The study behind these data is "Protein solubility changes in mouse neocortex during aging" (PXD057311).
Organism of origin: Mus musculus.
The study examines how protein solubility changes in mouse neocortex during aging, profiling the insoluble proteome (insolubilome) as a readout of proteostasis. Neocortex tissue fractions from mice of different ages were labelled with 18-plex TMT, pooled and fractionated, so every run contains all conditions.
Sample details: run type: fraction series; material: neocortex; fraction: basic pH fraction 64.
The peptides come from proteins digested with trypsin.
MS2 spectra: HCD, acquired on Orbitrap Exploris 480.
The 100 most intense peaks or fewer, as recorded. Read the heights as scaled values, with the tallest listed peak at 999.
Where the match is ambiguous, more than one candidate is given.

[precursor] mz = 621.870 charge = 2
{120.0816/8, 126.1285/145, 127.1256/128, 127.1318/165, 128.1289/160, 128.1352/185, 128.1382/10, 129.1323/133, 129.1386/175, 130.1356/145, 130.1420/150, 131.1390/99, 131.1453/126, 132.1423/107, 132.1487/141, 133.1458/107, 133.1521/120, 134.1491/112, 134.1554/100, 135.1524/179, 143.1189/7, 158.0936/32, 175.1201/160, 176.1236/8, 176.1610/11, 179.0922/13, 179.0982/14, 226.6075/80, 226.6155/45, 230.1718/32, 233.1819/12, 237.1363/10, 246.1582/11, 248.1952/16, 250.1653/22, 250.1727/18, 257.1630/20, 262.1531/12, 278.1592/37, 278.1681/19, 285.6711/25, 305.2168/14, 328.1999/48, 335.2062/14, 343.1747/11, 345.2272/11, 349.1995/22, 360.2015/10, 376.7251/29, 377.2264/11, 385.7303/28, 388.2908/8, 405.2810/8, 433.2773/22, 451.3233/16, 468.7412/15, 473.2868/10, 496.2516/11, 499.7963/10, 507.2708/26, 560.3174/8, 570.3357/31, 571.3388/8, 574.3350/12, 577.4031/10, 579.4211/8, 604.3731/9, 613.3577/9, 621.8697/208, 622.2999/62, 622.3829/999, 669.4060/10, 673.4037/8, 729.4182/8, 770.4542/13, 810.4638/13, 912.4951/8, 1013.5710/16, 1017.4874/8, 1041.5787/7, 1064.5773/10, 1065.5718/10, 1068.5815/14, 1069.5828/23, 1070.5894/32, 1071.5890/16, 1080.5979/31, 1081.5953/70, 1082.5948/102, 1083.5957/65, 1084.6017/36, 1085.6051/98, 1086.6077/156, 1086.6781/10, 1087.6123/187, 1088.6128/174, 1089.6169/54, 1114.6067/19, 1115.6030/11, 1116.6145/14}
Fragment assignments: y1+ +R 175.1201, y2+ +A 246.1582, y3+ +N 360.2015, y4+ +I 473.2868, y5+ +T 574.3350, y6+ +V 673.4037, y7+ +H 810.4638, b2+ +(+304.21)-GA 433.2773, b3+ +H 570.3357, b4+ +V 669.4060, b4++ 335.2062, b5+ +T 770.4542, b5++ 385.7303, y1-NH3+ 158.0936, y3-NH3+ 343.1747, y6-H2O++ 328.1999, b5-H2O++ 376.7251, a2+ 405.2810, precursor-NH3++ 613.3577, precursor++ 621.8697, intact tag 305.2168, reporter 126.1285, reporter 127.1256, reporter 127.1318, reporter 128.1289, reporter 128.1352, reporter 128.1382, reporter 129.1323, reporter 129.1386, reporter 130.1356, reporter 130.1420, reporter 131.1390, reporter 131.1453, reporter 132.1423, reporter 132.1487, reporter 133.1458, reporter 133.1521, reporter 134.1491, reporter 134.1554, reporter 135.1524, y1+ isotope 176.1236, b5-H2O++ isotope 377.2264, b3+ isotope 571.3388
Candidate sequences:
1. (+304.21)-GAHVTINAR (prob. 0.99)
Mods: a TMTpro tag on the N-terminus; Theoretical neutral mass: 1241.7165 Da; Share of listed intensity explained: 53%; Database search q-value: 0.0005; Taxon: Mus musculus; Neutral mass: 1241.725 Da